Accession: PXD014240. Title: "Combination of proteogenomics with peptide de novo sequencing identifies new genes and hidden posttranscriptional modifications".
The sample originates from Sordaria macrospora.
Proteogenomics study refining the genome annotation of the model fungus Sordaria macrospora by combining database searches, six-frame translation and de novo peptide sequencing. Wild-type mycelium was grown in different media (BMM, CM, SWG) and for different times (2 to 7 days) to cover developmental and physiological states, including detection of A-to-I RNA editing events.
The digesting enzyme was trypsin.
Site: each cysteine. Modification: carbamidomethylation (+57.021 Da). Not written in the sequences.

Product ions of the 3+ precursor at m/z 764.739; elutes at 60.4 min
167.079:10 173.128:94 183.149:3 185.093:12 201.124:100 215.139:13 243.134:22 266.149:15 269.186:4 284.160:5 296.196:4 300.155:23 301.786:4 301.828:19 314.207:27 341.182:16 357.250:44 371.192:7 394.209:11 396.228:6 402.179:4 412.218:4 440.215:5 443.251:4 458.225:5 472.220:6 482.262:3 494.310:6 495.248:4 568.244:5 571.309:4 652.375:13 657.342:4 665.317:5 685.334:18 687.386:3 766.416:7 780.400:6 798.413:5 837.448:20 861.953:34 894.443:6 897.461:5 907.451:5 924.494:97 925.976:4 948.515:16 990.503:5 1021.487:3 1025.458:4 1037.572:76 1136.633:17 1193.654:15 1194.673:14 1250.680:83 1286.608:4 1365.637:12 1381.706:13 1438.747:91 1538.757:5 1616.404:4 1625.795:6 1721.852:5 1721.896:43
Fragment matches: int PS-H2O 167.079, a2 173.128, int PS 185.093, b2 201.124, int LE-CO 215.139, int LE 243.134, int PSV-H2O 266.149, int PSV 284.160, b3-H2O 296.196, int LEG 300.155, b3 314.207, int PSVG 341.182, y3 357.250, int LEGA 371.192, b4 443.251, int PSVGM 472.220, b5-H2O 482.262, y4 494.310, b6 571.309, y6 652.375, y7 766.416, y8 837.448, y9-NH3 907.451, y9 924.494, y10 1037.572, y11 1136.633, y12 1193.654, y13 1250.680, y14 1381.706, y15 1438.747, y18 1721.896
Putative IDs:
1. SLLEGAPSVGMGGVISANGTHPLK: 99%
Formula: C99H166N28O32S
Monoisotopic mass: 2291.1944 Da
Share of listed intensity explained: 79%
Cleavages seen: 16 of 23
Protein: K Homology domain-containing protein (SMACR_00067, A0A8S8ZHL5)
Position in protein: 116-139
Species: Sordaria macrospora
Precursor neutral mass: 2291.195 Da
Order taken from the database: S1-L2, G5-A6, P7-V9, G19-T20, P22-K24